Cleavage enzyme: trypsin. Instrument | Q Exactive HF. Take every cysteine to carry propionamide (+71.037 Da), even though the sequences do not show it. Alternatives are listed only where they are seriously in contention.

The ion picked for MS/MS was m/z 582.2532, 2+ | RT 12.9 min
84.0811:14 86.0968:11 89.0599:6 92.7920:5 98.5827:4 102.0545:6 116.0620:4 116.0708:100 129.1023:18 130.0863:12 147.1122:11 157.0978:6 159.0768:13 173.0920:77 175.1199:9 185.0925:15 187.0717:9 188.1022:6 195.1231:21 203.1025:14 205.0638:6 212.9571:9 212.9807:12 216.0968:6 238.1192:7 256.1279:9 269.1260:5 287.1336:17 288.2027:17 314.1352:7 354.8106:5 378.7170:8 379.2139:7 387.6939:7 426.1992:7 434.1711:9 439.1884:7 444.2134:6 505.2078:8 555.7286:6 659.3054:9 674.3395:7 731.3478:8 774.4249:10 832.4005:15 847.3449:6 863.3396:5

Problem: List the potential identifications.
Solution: PSASTSQAM(ox)GGGP
Confidence: 0.99

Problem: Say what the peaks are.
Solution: 116.07 y1 | 157.10 a2 | 159.08 int SA | 173.09 y2 | 185.09 b2 | 188.10 int SQ-CO | 205.06 int M(ox)G | 216.10 int SQ | 238.12 b3-H2O | 256.13 b3 | 269.13 y4-H2O | 287.13 y4 | 426.20 b5-H2O | 434.17 y5 | 444.21 b5 | 505.21 y6 | 659.31 b7

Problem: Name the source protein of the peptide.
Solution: Solute carrier family 25 member 13 (SLC25A13, F1MX88), residues 667 to 679.

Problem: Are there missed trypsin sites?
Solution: No missed sites.

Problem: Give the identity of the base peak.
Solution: m/z 116.0708, ion y1, the last residue (P), charge 1+.